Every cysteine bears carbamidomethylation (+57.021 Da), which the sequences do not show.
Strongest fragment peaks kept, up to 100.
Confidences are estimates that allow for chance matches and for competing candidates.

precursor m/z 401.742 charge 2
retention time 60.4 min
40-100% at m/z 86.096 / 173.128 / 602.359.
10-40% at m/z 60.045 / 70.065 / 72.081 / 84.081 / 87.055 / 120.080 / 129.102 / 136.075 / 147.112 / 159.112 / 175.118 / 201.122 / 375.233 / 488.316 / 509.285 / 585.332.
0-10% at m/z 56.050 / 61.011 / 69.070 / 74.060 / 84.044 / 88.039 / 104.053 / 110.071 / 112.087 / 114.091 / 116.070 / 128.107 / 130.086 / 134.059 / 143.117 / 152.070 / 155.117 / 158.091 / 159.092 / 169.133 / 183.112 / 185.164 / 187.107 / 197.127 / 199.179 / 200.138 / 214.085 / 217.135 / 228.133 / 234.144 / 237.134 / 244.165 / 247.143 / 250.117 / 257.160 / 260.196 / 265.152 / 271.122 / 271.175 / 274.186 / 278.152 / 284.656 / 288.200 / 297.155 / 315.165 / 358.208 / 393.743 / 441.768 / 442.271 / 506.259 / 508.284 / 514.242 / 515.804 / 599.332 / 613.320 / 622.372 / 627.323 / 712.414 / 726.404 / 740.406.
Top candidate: SLNISLR (very high, 98%)
Mods: none
Calculated monoisotopic mass: 801.4709 Da
Matched intensity: 53%
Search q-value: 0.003
Precursor neutral mass: 801.469 Da
Residues the ladder does not order: S1-L2
Fragment ions:
ion	m/z
y1	175.118
y2	288.200
y3	375.233
y4	488.316
y5	602.359
b2	201.122
b3	315.165
y1-17	158.091
y2-17	271.175
y3-17	358.208
y5-17	585.332
b2-18	183.112
b3-18	297.155
a1	60.045
a2	173.128
internal-LN-28	200.138
internal-LN	228.133
imm. L/I	86.096
imm. N	87.055
imm. R-17	112.087

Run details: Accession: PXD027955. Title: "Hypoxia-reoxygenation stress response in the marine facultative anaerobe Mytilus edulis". This sample is of Mytilus edulis origin. Recorded for this sample: material: digestive gland mitochondria; extract: phosphoprotein enrichment; treatment: normoxic control. Cleaved with trypsin. The instrument in this experiment was Q Exactive.